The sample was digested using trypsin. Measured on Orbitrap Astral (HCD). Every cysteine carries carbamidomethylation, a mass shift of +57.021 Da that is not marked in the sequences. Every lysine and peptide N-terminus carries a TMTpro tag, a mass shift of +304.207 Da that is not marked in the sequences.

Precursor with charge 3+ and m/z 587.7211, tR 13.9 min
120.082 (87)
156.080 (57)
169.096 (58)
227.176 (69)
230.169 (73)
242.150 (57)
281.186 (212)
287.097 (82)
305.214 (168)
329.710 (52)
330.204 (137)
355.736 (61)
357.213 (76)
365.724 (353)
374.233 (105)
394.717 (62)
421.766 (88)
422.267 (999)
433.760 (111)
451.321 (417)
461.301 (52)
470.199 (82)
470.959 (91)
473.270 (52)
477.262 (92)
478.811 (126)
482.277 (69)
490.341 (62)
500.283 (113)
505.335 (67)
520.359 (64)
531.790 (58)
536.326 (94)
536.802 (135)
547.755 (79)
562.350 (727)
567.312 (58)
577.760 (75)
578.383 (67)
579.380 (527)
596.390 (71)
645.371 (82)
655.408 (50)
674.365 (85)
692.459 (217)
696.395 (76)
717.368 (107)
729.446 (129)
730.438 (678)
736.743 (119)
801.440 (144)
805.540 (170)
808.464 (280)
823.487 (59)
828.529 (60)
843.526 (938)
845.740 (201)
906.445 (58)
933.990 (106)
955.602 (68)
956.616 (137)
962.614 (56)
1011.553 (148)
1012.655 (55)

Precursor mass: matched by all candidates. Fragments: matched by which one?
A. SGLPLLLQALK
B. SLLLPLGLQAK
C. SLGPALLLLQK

Answer: C
Matches (b and y ions) = 2 for A, 2 for B and 9 for C.

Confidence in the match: very strong
Annotation: y1 451.321, y2 579.380, y3 692.459, y4 805.540, b2 505.335, b3 562.350, b5 730.438, b6 843.526, b7 956.616, intact tag 305.214